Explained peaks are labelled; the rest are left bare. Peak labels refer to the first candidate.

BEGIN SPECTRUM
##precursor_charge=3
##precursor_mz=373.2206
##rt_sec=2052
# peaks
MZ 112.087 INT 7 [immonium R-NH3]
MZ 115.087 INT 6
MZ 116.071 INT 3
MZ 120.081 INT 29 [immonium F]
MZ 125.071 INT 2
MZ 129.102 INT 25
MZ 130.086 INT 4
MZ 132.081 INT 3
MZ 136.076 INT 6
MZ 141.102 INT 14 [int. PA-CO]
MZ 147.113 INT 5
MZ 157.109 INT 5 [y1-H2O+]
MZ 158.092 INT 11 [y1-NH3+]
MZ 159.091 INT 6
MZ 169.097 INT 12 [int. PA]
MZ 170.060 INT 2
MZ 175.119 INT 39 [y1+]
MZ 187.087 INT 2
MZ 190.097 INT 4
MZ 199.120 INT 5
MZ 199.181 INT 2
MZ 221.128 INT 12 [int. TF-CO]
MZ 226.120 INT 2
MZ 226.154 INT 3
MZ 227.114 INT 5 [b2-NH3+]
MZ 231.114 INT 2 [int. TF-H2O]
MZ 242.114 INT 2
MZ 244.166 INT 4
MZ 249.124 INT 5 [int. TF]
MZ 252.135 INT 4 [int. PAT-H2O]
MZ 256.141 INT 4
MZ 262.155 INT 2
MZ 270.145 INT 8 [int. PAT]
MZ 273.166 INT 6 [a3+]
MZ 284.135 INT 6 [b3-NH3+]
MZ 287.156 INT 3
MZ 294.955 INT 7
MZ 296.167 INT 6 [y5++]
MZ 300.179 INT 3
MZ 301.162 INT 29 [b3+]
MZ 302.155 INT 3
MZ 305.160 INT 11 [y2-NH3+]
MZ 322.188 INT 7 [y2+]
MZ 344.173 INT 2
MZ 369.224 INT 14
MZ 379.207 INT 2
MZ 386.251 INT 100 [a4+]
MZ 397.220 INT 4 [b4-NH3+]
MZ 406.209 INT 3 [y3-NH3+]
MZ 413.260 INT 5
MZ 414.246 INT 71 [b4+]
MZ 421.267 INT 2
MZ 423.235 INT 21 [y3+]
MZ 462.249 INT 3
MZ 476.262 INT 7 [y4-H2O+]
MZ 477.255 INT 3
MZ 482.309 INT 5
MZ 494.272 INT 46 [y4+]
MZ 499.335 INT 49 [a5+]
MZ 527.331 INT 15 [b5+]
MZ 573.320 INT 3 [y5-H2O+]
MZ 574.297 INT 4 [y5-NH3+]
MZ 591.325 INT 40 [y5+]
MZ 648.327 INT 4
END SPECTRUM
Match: RSGLLPATFR 99%
Formula: C50H84N16O13; Monoisotopic mass: 1116.6404 Da; Error: -0.4 ppm; Explained intensity: 80%; Measured neutral mass: 1116.640 Da; Residues the ladder does not order: R1-G3

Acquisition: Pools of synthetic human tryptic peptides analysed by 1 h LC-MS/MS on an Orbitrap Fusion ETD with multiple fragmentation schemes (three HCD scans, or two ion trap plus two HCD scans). Recorded for this sample: run type: standard. The peptide ions were fragmented by HCD. Origin: chemical peptide synthesis.